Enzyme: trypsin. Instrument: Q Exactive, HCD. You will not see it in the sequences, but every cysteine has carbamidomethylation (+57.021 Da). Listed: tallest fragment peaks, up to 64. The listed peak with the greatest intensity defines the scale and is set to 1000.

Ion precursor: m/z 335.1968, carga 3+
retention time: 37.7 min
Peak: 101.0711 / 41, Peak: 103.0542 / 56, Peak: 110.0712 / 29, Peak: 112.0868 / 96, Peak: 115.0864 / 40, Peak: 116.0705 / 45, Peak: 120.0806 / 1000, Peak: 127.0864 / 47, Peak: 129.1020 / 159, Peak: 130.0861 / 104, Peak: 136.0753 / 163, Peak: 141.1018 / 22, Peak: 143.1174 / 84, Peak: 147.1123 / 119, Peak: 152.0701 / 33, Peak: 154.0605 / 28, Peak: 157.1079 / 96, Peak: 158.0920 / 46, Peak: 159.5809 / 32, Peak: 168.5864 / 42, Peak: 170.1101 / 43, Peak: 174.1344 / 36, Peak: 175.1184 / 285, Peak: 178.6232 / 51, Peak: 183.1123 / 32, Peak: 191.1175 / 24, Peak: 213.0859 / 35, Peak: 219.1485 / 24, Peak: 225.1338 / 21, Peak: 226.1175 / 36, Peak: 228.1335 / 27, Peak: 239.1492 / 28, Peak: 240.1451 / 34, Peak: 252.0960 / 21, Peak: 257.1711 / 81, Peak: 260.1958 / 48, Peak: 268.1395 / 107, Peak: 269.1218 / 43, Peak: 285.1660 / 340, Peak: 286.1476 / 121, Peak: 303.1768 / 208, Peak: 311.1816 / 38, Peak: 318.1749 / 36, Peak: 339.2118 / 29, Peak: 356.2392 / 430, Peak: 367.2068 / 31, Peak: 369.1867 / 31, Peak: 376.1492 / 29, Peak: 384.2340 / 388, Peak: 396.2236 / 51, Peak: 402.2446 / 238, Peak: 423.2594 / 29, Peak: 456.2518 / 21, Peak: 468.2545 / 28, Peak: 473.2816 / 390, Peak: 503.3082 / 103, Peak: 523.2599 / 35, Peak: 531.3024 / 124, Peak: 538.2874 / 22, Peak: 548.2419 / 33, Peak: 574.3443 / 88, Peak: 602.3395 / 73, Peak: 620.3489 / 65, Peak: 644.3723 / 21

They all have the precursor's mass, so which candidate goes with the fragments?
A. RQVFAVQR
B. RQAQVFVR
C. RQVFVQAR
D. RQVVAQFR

Answer: A, RQVFAVQR.

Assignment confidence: 0.99
Annotated peaks: 175.1184 [y1], 303.1768 [y2], 402.2446 [y3], 473.2816 [y4], 620.3489 [y5], 285.1660 [b2], 384.2340 [b3], 531.3024 [b4], 602.3395 [b5], 157.1079 [y1-H2O], 158.0920 [y1-NH3], 286.1476 [y2-NH3], 456.2518 [y4-NH3], 268.1395 [b2-NH3], 367.2068 [b3-NH3], 257.1711 [a2], 356.2392 [a3], 503.3082 [a4], 574.3443 [a5], 228.1335 [int(QV)], 101.0711 [immonium Q], 112.0868 [immonium R-NH3], 120.0806 [immonium F]